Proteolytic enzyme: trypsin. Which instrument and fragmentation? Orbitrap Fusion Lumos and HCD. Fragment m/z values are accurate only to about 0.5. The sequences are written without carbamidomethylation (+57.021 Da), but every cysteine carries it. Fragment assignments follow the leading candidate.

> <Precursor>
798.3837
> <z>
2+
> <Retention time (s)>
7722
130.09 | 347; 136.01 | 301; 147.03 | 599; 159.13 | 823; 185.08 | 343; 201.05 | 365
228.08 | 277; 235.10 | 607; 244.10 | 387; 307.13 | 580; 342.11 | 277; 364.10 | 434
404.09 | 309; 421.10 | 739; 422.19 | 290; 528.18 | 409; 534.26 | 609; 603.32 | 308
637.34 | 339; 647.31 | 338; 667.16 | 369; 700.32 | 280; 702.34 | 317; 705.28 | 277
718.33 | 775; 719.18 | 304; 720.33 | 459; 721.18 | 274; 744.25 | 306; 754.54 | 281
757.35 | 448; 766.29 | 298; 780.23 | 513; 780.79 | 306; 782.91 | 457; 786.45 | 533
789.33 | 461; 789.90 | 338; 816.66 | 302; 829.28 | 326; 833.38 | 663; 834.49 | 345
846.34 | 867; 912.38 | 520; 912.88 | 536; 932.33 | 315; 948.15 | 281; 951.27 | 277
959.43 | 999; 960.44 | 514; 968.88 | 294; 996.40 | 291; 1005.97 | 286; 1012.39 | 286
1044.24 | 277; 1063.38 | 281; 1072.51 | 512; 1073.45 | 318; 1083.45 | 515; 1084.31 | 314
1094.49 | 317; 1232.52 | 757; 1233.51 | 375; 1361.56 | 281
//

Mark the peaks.
147.03 (y1), 307.13 (y2), 421.10 (y3), 534.26 (y4), 647.31 (y5), 718.33 (y6), 846.34 (y7), 959.43 (y8), 1072.51 (y9), 1232.52 (y10), 1361.56 (y11), 235.10 (b2), 364.10 (b3), 700.32 (y6-H2O), 789.33 (prec-H2O++), 422.19 (y3 isotope), 719.18 (y6 isotope), 960.44 (y8 isotope), 1073.45 (y9 isotope), 1233.51 (y10 isotope)

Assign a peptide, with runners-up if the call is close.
{"M[Oxidation]SECLLQALLNCK": 0.99}